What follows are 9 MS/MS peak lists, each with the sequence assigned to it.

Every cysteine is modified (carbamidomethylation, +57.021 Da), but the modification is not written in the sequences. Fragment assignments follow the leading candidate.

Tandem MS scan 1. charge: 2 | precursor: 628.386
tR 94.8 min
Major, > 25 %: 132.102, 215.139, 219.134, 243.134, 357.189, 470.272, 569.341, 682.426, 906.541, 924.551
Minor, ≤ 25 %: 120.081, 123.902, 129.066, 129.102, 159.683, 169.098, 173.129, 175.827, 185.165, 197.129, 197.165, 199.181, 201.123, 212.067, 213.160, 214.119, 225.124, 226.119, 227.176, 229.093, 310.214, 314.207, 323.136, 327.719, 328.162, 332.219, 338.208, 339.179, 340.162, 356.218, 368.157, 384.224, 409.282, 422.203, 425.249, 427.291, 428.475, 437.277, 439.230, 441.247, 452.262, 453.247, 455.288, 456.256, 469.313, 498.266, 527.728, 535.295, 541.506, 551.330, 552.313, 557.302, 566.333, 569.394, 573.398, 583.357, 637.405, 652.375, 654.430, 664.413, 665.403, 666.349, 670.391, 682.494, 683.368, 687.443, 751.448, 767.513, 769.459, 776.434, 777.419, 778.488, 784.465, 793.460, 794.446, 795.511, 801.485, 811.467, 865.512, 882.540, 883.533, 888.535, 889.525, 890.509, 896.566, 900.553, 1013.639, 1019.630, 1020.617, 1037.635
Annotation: y(1) = 132.102; y(2) = 219.134; y(3) = 332.219; y(5) = 573.398; y(6) = 687.443; y(7) = 801.485; y(8) = 900.553; y(9) = 1013.639; b(2) = 243.134; b(3) = 356.218; b(4) = 455.288; b(6) = 683.368; b(7) = 811.467; b(8) = 924.551; b(9) = 1037.635; y(2)-H2O = 201.123; y(3)-H2O = 314.207; y(4)-H2O = 427.291; y(7)-NH3 = 784.465; y(8)-H2O = 882.540; y(8)-NH3 = 883.533; b(2)-H2O = 225.124; b(3)-H2O = 338.208; b(4)-H2O = 437.277; b(6)-NH3 = 666.349; b(7)-H2O = 793.460; b(7)-NH3 = 794.446; b(8)-H2O = 906.541; b(9)-H2O = 1019.630; b(9)-NH3 = 1020.617; a(2) = 215.139; int. LV-CO = 185.165; int. LL-CO = 199.181; int. LV = 213.160; int. VN = 214.119; int. LL = 227.176; int. NN = 229.093; int. VNN = 328.162; int. NNK = 357.189; int. LVNN = 441.247; int. VNNK = 456.256; int. NKII = 469.313; int. NNKI = 470.272
Rank 1: ELLVNNKIISL
Confidence: near certain, 99%
Other contenders: none in contention
Monoisotopic mass: 1254.7547 Da
Intensity explained: 66%
Observed mass: 1254.757 Da
Cleavage: one end was not made by the enzyme

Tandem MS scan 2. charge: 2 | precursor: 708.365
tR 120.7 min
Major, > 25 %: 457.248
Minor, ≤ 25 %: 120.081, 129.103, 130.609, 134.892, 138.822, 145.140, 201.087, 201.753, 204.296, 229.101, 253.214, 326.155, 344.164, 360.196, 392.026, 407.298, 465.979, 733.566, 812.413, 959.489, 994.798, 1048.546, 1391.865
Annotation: y(3) = 360.196; y(4) = 457.248; b(2) = 201.087; b(9) = 812.413; b(10) = 959.489; int. PM = 229.101; int. PPM = 326.155; Imm-F = 120.081
Rank 1: EALLAGAEGFPPML
Confidence: very likely, 90%
Other contenders: none in contention
Monoisotopic mass: 1414.7166 Da
Intensity explained: 61%
Observed mass: 1414.715 Da
Cleavage: one end was not made by the enzyme

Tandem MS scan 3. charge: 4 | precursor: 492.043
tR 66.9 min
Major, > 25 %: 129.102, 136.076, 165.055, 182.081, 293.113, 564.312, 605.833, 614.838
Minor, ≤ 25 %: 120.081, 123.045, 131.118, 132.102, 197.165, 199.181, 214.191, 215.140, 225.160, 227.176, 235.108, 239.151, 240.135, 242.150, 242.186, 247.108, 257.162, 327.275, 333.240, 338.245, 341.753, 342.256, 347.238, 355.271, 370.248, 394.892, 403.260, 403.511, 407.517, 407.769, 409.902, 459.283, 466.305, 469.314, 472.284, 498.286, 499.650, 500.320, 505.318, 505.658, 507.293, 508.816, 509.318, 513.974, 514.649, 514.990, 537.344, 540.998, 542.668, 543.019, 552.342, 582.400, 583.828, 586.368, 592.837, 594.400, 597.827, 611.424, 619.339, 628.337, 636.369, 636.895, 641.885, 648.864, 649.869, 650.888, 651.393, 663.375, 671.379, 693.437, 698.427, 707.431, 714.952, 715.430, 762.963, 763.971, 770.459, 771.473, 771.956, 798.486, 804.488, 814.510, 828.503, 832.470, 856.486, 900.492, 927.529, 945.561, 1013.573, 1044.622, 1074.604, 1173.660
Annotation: y(1) = 182.081; y(10)^2+ = 628.337; b(2) = 242.186; b(3) = 355.271; b(5) = 611.424; b(10)^2+ = 586.368; b(13)^2+ = 771.473; b(13)^3+ = 514.649; b(14)^3+ = 552.342; y(2)-H2O = 293.113; y(10)-H2O^2+ = 619.339; b(2)-NH3 = 225.160; b(3)-NH3 = 338.245; b(4)-NH3 = 466.305; b(5)-NH3 = 594.400; b(6)-NH3^2+ = 347.238; b(13)-NH3^2+ = 762.963; a(2) = 214.191; a(3) = 327.275; int. IQK = 370.248; int. IQKV = 469.314; Imm-F = 120.081; Imm-Y = 136.076
Rank 1: KIIQKVFASRKELLEY
Confidence: near certain, 99%
Other contenders: none in contention
Monoisotopic mass: 1964.1459 Da
Intensity explained: 32%
Observed mass: 1964.143 Da
Cleavage: one end was not made by the enzyme

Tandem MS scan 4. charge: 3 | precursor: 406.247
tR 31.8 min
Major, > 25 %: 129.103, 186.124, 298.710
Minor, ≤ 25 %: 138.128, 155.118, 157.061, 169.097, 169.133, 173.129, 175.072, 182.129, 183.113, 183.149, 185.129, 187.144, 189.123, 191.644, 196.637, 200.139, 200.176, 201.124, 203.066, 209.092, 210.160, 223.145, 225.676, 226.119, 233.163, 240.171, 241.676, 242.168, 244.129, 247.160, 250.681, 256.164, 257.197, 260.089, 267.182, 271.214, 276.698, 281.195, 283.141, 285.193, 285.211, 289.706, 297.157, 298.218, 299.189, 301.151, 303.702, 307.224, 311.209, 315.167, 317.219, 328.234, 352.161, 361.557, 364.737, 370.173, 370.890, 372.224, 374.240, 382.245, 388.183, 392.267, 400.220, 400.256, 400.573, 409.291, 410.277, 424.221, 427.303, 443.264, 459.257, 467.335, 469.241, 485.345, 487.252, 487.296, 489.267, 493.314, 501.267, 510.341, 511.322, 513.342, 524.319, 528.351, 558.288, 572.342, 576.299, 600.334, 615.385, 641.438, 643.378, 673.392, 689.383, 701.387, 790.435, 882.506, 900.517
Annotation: y(2) = 189.123; y(3) = 317.219; y(4) = 374.240; y(5) = 489.267; y(6) = 576.299; y(7) = 689.383; y(8) = 790.435; b(2) = 200.139; b(3) = 328.234; b(4) = 427.303; b(5) = 528.351; b(6) = 641.438; b(7)^2+ = 364.737; b(9) = 900.517; y(6)-H2O = 558.288; b(2)-H2O = 182.129; b(2)-NH3 = 183.113; b(3)-NH3 = 311.209; b(4)-H2O = 409.291; b(4)-NH3 = 410.277; b(5)-H2O = 510.341; b(5)-NH3 = 511.322; b(5)-NH3^2+ = 256.164; b(9)-H2O = 882.506; prec-NH3^3+ = 400.573
Rank 1: KAKVTISDGKVA
Confidence: near certain, 99%
Other contenders: none in contention
Monoisotopic mass: 1215.7187 Da
Intensity explained: 20%
Observed mass: 1215.719 Da
Cleavage: one end was not made by the enzyme

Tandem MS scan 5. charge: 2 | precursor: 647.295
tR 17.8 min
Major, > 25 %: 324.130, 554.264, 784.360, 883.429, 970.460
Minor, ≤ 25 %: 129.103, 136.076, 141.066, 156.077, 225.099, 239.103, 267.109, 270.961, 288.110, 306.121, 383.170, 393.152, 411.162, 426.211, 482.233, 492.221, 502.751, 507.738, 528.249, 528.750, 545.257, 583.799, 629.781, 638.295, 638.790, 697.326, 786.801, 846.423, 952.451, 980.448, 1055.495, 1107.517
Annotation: y(2) = 239.103; y(7) = 697.326; y(8) = 784.360; y(9) = 883.429; y(10) = 970.460; y(11) = 1107.517; y(11)^2+ = 554.264; b(3) = 324.130; b(4) = 411.162; b(11) = 1055.495; b(11)^2+ = 528.249; y(10)-H2O = 952.451; y(11)-H2O^2+ = 545.257; b(3)-H2O = 306.121; b(4)-H2O = 393.152; b(5)-H2O = 492.221; a(4) = 383.170; prec-H2O^2+ = 638.295; prec-NH3^2+ = 638.790; int. HS = 225.099; int. EH = 267.109; Imm-Y = 136.076; b(11)^2+ iso1 = 528.750
Rank 1: GEHSVSGRSSAYG
Confidence: near certain, 99%
Other contenders: none in contention
Monoisotopic mass: 1292.5745 Da
Intensity explained: 83%
Observed mass: 1292.575 Da
Cleavage: one end was not made by the enzyme

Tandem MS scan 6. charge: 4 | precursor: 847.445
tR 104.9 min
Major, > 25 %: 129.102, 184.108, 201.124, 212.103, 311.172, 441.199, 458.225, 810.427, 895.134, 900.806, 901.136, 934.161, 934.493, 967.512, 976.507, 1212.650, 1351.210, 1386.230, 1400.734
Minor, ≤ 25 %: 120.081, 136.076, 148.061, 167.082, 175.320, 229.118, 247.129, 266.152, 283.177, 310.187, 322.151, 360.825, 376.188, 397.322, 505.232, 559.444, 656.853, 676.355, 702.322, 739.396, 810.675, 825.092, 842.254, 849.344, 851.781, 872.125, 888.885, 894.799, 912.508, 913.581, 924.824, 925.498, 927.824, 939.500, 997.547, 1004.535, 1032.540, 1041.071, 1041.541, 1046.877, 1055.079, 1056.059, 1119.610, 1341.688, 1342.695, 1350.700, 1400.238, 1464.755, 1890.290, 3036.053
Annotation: y(1) = 148.061; y(2) = 247.129; y(4) = 458.225; b(2) = 229.118; b(3) = 376.188; b(4) = 505.232; b(23)^2+ = 1350.700; b(23)^3+ = 900.806; b(24)^2+ = 1400.238; b(25)^3+ = 976.507; b(27)^3+ = 1046.877; y(4)-NH3 = 441.199; b(23)-H2O^2+ = 1341.688; a(2) = 201.124; int. PNV = 311.172; Imm-F = 120.081; Imm-Y = 136.076; b(23)^3+ iso1 = 901.136; b(23)^2+ iso1 = 1351.210; b(24)^2+ iso1 = 1400.734
Rank 1: DIFEWKTSMLKRYETLARTTAASVQPNVE via the M+2 peak
Confidence: very likely, 85%
Other contenders: none in contention
Monoisotopic mass: 3383.7184 Da
Intensity explained: 38%
Observed mass: 3385.751 Da (M+2 peak)

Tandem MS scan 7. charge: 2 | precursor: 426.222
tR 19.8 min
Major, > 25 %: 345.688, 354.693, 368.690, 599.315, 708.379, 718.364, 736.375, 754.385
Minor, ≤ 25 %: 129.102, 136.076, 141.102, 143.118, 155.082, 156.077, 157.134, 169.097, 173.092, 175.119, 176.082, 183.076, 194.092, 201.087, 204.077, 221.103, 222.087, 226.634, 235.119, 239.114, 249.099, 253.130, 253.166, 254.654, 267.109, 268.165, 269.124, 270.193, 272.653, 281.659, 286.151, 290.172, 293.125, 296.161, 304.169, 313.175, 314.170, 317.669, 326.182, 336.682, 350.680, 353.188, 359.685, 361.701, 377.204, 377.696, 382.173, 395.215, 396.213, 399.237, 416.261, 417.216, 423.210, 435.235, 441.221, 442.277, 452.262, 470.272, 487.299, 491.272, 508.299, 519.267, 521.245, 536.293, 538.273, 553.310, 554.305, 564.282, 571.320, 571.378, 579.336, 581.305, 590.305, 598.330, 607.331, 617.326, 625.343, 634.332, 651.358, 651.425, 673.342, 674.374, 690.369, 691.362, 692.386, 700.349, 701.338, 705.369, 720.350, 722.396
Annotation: y(2) = 253.130; y(3) = 382.173; y(4) = 538.273; y(5) = 651.358; y(5)^2+ = 326.182; y(6) = 722.396; y(6)^2+ = 361.701; b(2) = 201.087; b(3) = 314.170; b(4) = 470.272; b(5) = 599.315; b(6) = 736.375; b(6)^2+ = 368.690; y(2)-H2O = 235.119; y(4)-NH3 = 521.245; y(5)-NH3 = 634.332; y(5)-NH3^2+ = 317.669; y(6)-NH3 = 705.369; y(6)-NH3^2+ = 353.188; b(2)-H2O = 183.076; b(3)-H2O = 296.161; b(4)-H2O = 452.262; b(4)-H2O^2+ = 226.634; b(5)-H2O = 581.305; b(6)-H2O = 718.364; b(6)-H2O^2+ = 359.685; a(2) = 173.092; a(4) = 442.277; a(5) = 571.320; a(6) = 708.379; prec-H2O^2+ = 417.216; int. EH-CO = 239.114; int. EH-H2O = 249.099; int. EH = 267.109; int. LR = 270.193; int. RE = 286.151; int. LRE = 399.237; int. REH = 423.210; int. LREH = 536.293
Rank 1: EALREHP
Confidence: near certain, 99%
Other contenders: none in contention
Monoisotopic mass: 850.4297 Da
Intensity explained: 55%
Observed mass: 850.429 Da
Cleavage: one end was not made by the enzyme

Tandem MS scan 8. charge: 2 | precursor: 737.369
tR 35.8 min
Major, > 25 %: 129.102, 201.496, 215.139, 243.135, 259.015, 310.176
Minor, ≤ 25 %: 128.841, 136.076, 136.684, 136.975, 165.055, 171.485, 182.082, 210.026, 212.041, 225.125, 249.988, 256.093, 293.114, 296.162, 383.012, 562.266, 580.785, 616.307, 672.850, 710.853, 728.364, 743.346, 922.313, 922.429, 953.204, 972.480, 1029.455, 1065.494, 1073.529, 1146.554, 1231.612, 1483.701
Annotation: y(1) = 182.082; y(2) = 310.176; y(6) = 743.346; y(8) = 972.480; y(9) = 1073.529; y(10)^2+ = 580.785; y(11) = 1231.612; y(11)^2+ = 616.307; y(12)^2+ = 672.850; b(2) = 243.135; b(10) = 1065.494; b(2)-H2O = 225.125; b(3)-H2O = 296.162; b(11)-H2O = 1146.554; a(2) = 215.139; prec-H2O^2+ = 728.364; Imm-Y = 136.076
Rank 1: ELASTTKCSSVKY
Confidence: near certain, 99%
Other contenders: none in contention
Monoisotopic mass: 1472.7181 Da
Intensity explained: 42%
Observed mass: 1472.723 Da
Cleavage: one end was not made by the enzyme

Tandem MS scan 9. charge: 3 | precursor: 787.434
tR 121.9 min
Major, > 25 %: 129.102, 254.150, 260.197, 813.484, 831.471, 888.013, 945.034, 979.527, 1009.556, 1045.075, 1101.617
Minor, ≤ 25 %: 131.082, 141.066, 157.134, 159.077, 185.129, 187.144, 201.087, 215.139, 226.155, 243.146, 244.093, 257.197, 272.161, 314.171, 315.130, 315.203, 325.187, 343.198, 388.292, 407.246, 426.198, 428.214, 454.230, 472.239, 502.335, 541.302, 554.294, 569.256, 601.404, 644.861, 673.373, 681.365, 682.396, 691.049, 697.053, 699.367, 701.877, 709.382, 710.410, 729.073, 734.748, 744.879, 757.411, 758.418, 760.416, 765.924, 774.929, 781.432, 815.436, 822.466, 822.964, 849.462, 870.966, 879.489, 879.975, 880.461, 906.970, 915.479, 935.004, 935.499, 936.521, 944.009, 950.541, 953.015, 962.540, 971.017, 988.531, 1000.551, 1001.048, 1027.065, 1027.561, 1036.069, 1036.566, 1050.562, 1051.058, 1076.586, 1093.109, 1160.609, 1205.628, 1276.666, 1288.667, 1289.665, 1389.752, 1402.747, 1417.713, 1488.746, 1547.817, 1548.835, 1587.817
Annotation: y(2) = 260.197; y(3) = 388.292; y(4) = 502.335; y(5) = 601.404; y(7) = 813.484; y(7)^2+ = 407.246; y(8) = 950.541; y(12)^2+ = 710.410; y(13)^2+ = 774.929; y(14)^2+ = 831.471; y(15)^2+ = 888.013; y(16)^2+ = 945.034; y(17)^2+ = 1009.556; y(18)^2+ = 1045.075; y(18)^3+ = 697.053; y(19)^2+ = 1101.617; y(19)^3+ = 734.748; b(2) = 159.077; b(3) = 272.161; b(4) = 343.198; b(5) = 472.239; b(7) = 699.367; b(14) = 1547.817; b(16)^2+ = 880.461; b(19)^2+ = 1051.058; y(13)-H2O^2+ = 765.924; y(14)-H2O^2+ = 822.466; y(14)-NH3^2+ = 822.964; y(16)-NH3^2+ = 936.521; y(17)-H2O^2+ = 1000.551; y(17)-NH3^2+ = 1001.048; y(18)-H2O^2+ = 1036.069; y(18)-NH3^2+ = 1036.566; y(19)-NH3^2+ = 1093.109; b(2)-H2O = 141.066; b(3)-H2O = 254.150; b(4)-H2O = 325.187; b(5)-H2O = 454.230; b(6)-NH3 = 569.256; a(2) = 131.082; a(4) = 315.203; prec-H2O^3+ = 781.432; int. LA-CO = 157.134; int. LA = 185.129; int. TL-CO = 187.144; int. AE = 201.087; int. TL = 215.139; int. NK = 243.146; int. EN = 244.093; int. KK = 257.197; int. LAE = 314.171; int. AEN = 315.130; int. PDVN = 426.198; int. LAEN = 428.214; int. PDVNK = 554.294
Rank 1: GTLAENLLEALREHPDVNKKI
Confidence: near certain, 99%
Other contenders: none in contention
Monoisotopic mass: 2359.2860 Da
Intensity explained: 72%
Observed mass: 2359.280 Da
Cleavage: one end was not made by the enzyme

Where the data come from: Cleavage enzyme: Asp-N. Fragmentation was carried out by HCD, with Orbitrap Exploris 480 as the instrument.